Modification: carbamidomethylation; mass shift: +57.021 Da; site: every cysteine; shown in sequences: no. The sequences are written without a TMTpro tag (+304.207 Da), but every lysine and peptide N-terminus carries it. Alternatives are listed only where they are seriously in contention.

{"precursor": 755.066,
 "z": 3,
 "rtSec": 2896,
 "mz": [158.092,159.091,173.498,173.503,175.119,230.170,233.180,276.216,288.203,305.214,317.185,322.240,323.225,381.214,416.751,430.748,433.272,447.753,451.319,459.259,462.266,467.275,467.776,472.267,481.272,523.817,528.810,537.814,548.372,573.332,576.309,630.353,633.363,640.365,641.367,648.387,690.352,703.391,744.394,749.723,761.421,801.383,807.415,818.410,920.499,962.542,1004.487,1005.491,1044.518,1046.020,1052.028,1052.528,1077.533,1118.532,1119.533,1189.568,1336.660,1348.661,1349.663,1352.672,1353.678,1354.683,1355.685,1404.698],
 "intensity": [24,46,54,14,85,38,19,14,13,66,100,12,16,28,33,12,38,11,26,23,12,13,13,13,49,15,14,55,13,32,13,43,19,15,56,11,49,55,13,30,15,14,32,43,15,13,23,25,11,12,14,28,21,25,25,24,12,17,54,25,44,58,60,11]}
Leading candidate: RGDQVTLANWQNNSSLR
Match probability: 99%
Elemental formula: C89[13C]7H156N30[15N]2O31
Monoisotopic mass: 2262.1790 Da
Cleavages seen: 13 of 16
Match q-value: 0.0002
Protein match: Translation initiation factor eIF2B subunit delta (Eif2b4, Q63186)
Position in protein: 468-484
Marked peaks:
ion	m/z
b3++	317.19
y1	175.12
cleaved tag	305.21
b7++	537.81
y6	690.35
b6++	481.27
immonium W	159.09
b9++	630.35
y7	818.41
b8++	573.33
b4++	381.21
y8 M+1	1005.49
y9 M+1	1119.53
y9	1118.53
y1-NH3	158.09
y10	1189.57
y8	1004.49
b3	633.36
b4	761.42
b7-H2O++	528.81
y7-NH3	801.38
y2	288.20
y5	576.31
b6-H2O++	472.27
b4-NH3	744.39
y4	462.27
b5++	430.75

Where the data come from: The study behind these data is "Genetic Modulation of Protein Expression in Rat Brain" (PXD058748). Sample from Rattus norvegicus. Recorded for this sample: material: whole brain. Peptides were generated by digestion with trypsin. Note that the data were acquired on Orbitrap Fusion with HCD fragmentation.